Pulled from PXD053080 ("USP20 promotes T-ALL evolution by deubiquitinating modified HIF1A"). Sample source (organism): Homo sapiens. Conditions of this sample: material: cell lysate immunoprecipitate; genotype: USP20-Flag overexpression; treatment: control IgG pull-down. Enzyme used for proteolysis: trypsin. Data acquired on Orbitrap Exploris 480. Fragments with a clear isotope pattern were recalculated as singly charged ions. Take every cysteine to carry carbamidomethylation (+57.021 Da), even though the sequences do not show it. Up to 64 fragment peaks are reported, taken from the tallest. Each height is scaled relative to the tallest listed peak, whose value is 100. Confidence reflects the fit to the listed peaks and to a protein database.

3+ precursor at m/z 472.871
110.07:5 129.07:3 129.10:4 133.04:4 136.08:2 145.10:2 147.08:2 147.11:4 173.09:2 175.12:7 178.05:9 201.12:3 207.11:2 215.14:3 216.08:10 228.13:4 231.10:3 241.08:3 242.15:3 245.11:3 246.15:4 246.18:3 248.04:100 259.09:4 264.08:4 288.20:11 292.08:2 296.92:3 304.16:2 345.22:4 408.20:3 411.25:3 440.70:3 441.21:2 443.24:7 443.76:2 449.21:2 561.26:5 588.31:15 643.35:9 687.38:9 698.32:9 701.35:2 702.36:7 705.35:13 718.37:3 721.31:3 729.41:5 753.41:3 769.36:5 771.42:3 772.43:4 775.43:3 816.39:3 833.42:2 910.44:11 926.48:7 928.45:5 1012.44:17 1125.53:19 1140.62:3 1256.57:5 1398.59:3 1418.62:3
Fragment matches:
1125.53: y9
1012.44: y8
698.32: y5
175.12: y1
1256.57: y10
769.36: y6
110.07: imm. H
561.26: y4
133.04: a1
264.08: a2
440.70: y7-NH3++
304.16: y2
292.08: b2
449.21: y7++
Peptide: CMIDQAHQEER - confident, 99%
Elemental formula: C55H89N19O21S2
Explained intensity: 22%
Bonds covered: 9 of 10
From protein: Eukaryotic translation initiation factor 3 subunit K (EIF3K, Q9UBQ5)
Organism: Homo sapiens